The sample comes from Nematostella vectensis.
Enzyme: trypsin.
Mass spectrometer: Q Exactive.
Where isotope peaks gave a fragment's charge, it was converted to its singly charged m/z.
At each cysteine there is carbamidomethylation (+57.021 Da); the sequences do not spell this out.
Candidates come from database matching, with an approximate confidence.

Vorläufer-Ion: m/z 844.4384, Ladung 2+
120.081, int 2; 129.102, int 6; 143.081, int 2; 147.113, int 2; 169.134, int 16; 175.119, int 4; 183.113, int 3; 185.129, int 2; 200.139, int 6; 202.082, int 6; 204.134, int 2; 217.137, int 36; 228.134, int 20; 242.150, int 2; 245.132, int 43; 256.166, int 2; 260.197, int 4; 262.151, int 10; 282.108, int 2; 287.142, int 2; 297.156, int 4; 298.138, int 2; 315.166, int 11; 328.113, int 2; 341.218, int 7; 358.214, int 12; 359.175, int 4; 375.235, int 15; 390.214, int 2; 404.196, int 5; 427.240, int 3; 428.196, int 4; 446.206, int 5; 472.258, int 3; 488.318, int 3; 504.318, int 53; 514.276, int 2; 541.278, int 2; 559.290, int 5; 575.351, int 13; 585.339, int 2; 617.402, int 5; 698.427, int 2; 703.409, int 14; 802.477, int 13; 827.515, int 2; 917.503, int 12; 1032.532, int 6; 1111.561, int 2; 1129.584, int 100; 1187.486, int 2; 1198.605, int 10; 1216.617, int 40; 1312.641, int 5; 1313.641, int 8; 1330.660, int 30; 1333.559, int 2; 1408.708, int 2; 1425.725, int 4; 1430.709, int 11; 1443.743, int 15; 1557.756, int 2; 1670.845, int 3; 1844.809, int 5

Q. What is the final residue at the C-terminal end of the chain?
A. R (arginine).

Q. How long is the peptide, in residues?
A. Its length is 15 residues.

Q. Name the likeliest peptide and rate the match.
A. IMLNSPDDVQSIISR
Certainty: 99%
Next best: none close

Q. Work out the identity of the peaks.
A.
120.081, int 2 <none>; 129.102, int 6 <none>; 143.081, int 2 <none>; 147.113, int 2 <none>; 169.134, int 16 <none>; 175.119, int 4 <y1>; 183.113, int 3 <none>; 185.129, int 2 <none>; 200.139, int 6 <internal LN-CO>; 202.082, int 6 <internal NS>; 204.134, int 2 <none>; 217.137, int 36 <a2>; 228.134, int 20 <internal LN>; 242.150, int 2 <none>; 245.132, int 43 <b2>; 256.166, int 2 <none>; 260.197, int 4 <none>; 262.151, int 10 <y2>; 282.108, int 2 <none>; 287.142, int 2 <none>; 297.156, int 4 <internal LNS-H2O>; 298.138, int 2 <none>; 315.166, int 11 <internal LNS>; 328.113, int 2 <internal PDD>; 341.218, int 7 <none>; 358.214, int 12 <b3>; 359.175, int 4 <internal MLN>; 375.235, int 15 <y3>; 390.214, int 2 <none>; 404.196, int 5 <none>; 427.240, int 3 <none>; 428.196, int 4 <none>; 446.206, int 5 <internal MLNS>; 472.258, int 3 <b4>; 488.318, int 3 <y4>; 504.318, int 53 <none>; 514.276, int 2 <none>; 541.278, int 2 <b5-H2O>; 559.290, int 5 <b5>; 575.351, int 13 <y5>; 585.339, int 2 <none>; 617.402, int 5 <none>; 698.427, int 2 <none>; 703.409, int 14 <y6>; 802.477, int 13 <y7>; 827.515, int 2 <none>; 917.503, int 12 <y8>; 1032.532, int 6 <y9>; 1111.561, int 2 <none>; 1129.584, int 100 <y10>; 1187.486, int 2 <none>; 1198.605, int 10 <y11-H2O>; 1216.617, int 40 <y11>; 1312.641, int 5 <y12-H2O>; 1313.641, int 8 <b12>; 1330.660, int 30 <y12>; 1333.559, int 2 <none>; 1408.708, int 2 <b13-H2O>; 1425.725, int 4 <y13-H2O>; 1430.709, int 11 <none>; 1443.743, int 15 <y13>; 1557.756, int 2 <y14-NH3>; 1670.845, int 3 <none>; 1844.809, int 5 <none>

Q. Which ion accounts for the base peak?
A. What appears at m/z 1129.584 is y10, namely the last 10 residues (PDDVQSIISR), charge 1+.

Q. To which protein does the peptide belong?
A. PCI domain-containing protein (NEMVEDRAFT_v1g219029, A7SXG5), residues 254 to 268.

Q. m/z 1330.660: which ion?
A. m/z 1330.660, ion y12, the last 12 residues (NSPDDVQSIISR), charge 1+.